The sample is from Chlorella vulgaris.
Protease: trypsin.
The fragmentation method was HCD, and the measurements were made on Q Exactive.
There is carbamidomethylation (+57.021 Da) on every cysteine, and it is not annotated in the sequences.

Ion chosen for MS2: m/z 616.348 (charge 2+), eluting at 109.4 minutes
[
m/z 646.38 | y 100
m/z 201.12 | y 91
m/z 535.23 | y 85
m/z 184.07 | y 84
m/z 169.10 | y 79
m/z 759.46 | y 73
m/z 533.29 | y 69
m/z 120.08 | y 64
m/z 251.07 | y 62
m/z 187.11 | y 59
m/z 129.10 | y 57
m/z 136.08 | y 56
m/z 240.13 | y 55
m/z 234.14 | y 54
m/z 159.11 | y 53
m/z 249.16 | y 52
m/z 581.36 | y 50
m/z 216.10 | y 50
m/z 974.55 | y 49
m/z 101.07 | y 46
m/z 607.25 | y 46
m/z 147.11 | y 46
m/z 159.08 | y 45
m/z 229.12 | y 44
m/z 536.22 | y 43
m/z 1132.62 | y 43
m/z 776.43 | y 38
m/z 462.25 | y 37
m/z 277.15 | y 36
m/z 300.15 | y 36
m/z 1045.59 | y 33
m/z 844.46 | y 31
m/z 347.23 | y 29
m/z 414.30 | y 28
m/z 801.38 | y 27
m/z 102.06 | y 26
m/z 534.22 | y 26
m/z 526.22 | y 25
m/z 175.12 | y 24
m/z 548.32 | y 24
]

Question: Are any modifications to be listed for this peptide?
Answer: Modifications to report: none.

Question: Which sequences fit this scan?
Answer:
1. VSASQIIADLSK (99%)

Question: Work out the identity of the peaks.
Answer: 101.07 = immonium Q, 129.10 = y1-H2O+, 147.11 = y1+, 159.11 = a2+, 169.10 = b2-H2O+, 187.11 = b2+, 234.14 = y2+, 240.13 = b3-H2O+, 300.15 = internal IAD, 347.23 = y3+, 462.25 = y4+, 533.29 = y5+, 646.38 = y6+, 759.46 = y7+, 974.55 = y9+, 1045.59 = y10+, 1132.62 = y11+

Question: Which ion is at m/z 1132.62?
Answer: The m/z 1132.62 peak is y11+, meaning the last 11 residues (SASQIIADLSK), charge 1+.

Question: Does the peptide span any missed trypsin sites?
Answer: Zero.

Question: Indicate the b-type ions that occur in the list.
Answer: b2.